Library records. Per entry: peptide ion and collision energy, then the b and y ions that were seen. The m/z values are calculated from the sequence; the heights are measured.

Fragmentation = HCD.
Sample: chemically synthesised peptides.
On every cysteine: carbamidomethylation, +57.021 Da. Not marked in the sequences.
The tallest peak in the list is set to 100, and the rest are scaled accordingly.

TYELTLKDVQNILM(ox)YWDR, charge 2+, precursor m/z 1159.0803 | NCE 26
mz=175.119, ab=100, ann=y_1
mz=265.118, ab=21, ann=b_2
mz=290.146, ab=27, ann=y_2
mz=394.161, ab=52, ann=b_3
mz=476.225, ab=45, ann=y_3
mz=507.245, ab=21, ann=b_4
mz=608.293, ab=48, ann=b_5
mz=639.289, ab=70, ann=y_4
mz=721.377, ab=48, ann=b_6
mz=786.324, ab=52, ann=y_5
mz=798.896, ab=21, ann=y_12++
mz=849.472, ab=18, ann=b_7
mz=855.438, ab=30, ann=y_13++
mz=899.408, ab=76, ann=y_6
mz=905.961, ab=52, ann=y_14++
mz=962.503, ab=88, ann=y_15++
mz=964.499, ab=73, ann=b_8
mz=1012.492, ab=18, ann=y_7
mz=1027.025, ab=42, ann=y_16++
mz=1063.567, ab=67, ann=b_9
mz=1108.556, ab=6, ann=y_17++
mz=1191.626, ab=45, ann=b_10
mz=1254.594, ab=61, ann=y_9
mz=1353.662, ab=42, ann=y_10
mz=1418.753, ab=24, ann=b_12
mz=1468.689, ab=100, ann=y_11
mz=1531.837, ab=6, ann=b_13
mz=1596.784, ab=42, ann=y_12
mz=1709.868, ab=9, ann=y_13

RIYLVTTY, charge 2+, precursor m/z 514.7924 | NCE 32
mz=182.081, ab=95, ann=y_1
mz=270.192, ab=3, ann=b_2
mz=283.129, ab=57, ann=y_2
mz=323.208, ab=1, ann=b_5++
mz=373.732, ab=4, ann=b_6++
mz=384.177, ab=4, ann=y_3
mz=433.256, ab=19, ann=b_3
mz=546.340, ab=88, ann=b_4
mz=645.408, ab=100, ann=b_5
mz=746.456, ab=50, ann=b_6
mz=847.504, ab=37, ann=b_7

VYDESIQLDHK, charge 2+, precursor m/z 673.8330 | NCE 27
mz=147.113, ab=6, ann=y_1
mz=263.139, ab=32, ann=b_2
mz=284.172, ab=27, ann=y_2
mz=378.166, ab=23, ann=b_3
mz=399.199, ab=15, ann=y_3
mz=420.732, ab=2, ann=y_7++
mz=485.254, ab=6, ann=y_8++
mz=507.209, ab=8, ann=b_4
mz=512.283, ab=16, ann=y_4
mz=542.767, ab=32, ann=y_9++
mz=594.241, ab=5, ann=b_5
mz=624.299, ab=58, ann=y_10++
mz=640.341, ab=26, ann=y_5
mz=707.325, ab=3, ann=b_6
mz=753.425, ab=18, ann=y_6
mz=835.383, ab=3, ann=b_7
mz=840.457, ab=37, ann=y_7
mz=948.467, ab=2, ann=b_8
mz=969.500, ab=26, ann=y_8
mz=1063.494, ab=2, ann=b_9
mz=1084.527, ab=100, ann=y_9
mz=1200.553, ab=3, ann=b_10
mz=1247.590, ab=14, ann=y_10

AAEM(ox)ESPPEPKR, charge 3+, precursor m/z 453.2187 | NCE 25
mz=143.081, ab=40, ann=b_2
mz=175.119, ab=4, ann=y_1
mz=200.637, ab=12, ann=y_3++
mz=272.124, ab=11, ann=b_3
mz=313.685, ab=8, ann=y_5++
mz=362.211, ab=100, ann=y_6++
mz=400.267, ab=28, ann=y_3
mz=405.727, ab=41, ann=y_7++
mz=419.159, ab=6, ann=b_4
mz=470.248, ab=32, ann=y_8++
mz=529.309, ab=5, ann=y_4
mz=543.766, ab=69, ann=y_9++
mz=548.202, ab=4, ann=b_5
mz=608.287, ab=63, ann=y_10++
mz=626.362, ab=28, ann=y_5
mz=635.234, ab=8, ann=b_6
mz=643.806, ab=16, ann=y_11++
mz=723.415, ab=29, ann=y_6
mz=732.287, ab=2, ann=b_7
mz=810.447, ab=8, ann=y_7
mz=939.489, ab=4, ann=y_8

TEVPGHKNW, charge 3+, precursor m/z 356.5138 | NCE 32
mz=205.097, ab=17, ann=y_1
mz=231.098, ab=39, ann=b_2
mz=292.651, ab=8, ann=y_4++
mz=319.140, ab=9, ann=y_2
mz=321.161, ab=6, ann=y_5++
mz=330.166, ab=4, ann=b_3
mz=369.688, ab=100, ann=y_6++
mz=419.222, ab=5, ann=y_7++
mz=447.235, ab=22, ann=y_3
mz=584.294, ab=19, ann=y_4
mz=641.315, ab=34, ann=y_5
mz=738.368, ab=36, ann=y_6

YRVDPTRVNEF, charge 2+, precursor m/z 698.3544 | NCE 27
mz=166.086, ab=1, ann=y_1
mz=320.172, ab=4, ann=b_2
mz=419.240, ab=1, ann=b_3
mz=444.738, ab=3, ann=b_7++
mz=534.267, ab=96, ann=b_4
mz=551.294, ab=2, ann=b_9++
mz=615.815, ab=12, ann=b_10++
mz=616.823, ab=2, ann=y_10++
mz=732.367, ab=1, ann=b_6
mz=862.442, ab=100, ann=y_7
mz=977.469, ab=5, ann=y_8
mz=1076.537, ab=9, ann=y_9

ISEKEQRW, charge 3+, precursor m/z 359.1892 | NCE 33
mz=201.123, ab=2, ann=b_2
mz=205.097, ab=4, ann=y_1
mz=361.198, ab=10, ann=y_2
mz=373.701, ab=39, ann=y_5++
mz=438.222, ab=4, ann=y_6++
mz=481.738, ab=27, ann=y_7++
mz=489.257, ab=53, ann=y_3
mz=618.299, ab=100, ann=y_4
mz=746.394, ab=70, ann=y_5
mz=875.437, ab=4, ann=y_6

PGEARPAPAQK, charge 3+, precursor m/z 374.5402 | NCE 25
mz=147.113, ab=15, ann=y_1
mz=155.081, ab=5, ann=b_2
mz=256.135, ab=6, ann=b_5++
mz=275.171, ab=2, ann=y_2
mz=284.124, ab=3, ann=b_3
mz=306.179, ab=2, ann=y_6++
mz=340.180, ab=16, ann=b_7++
mz=388.706, ab=7, ann=b_8++
mz=419.748, ab=14, ann=y_8++
mz=424.225, ab=23, ann=b_9++
mz=443.261, ab=6, ann=y_4
mz=484.270, ab=14, ann=y_9++
mz=488.254, ab=7, ann=b_10++
mz=511.262, ab=2, ann=b_5
mz=512.780, ab=100, ann=y_10++
mz=611.351, ab=4, ann=y_6
mz=679.352, ab=11, ann=b_7
mz=847.442, ab=12, ann=b_9

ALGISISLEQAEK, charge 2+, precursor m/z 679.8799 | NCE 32
mz=147.113, ab=4, ann=y_1
mz=185.128, ab=35, ann=b_2
mz=242.150, ab=70, ann=b_3
mz=276.155, ab=3, ann=y_2
mz=347.193, ab=11, ann=y_3
mz=355.234, ab=7, ann=b_4
mz=442.266, ab=5, ann=b_5
mz=475.251, ab=16, ann=y_4
mz=604.294, ab=15, ann=y_5
mz=717.378, ab=14, ann=y_6
mz=804.410, ab=62, ann=y_7
mz=917.494, ab=25, ann=y_8
mz=1004.526, ab=100, ann=y_9
mz=1117.610, ab=6, ann=y_10
mz=1174.631, ab=35, ann=y_11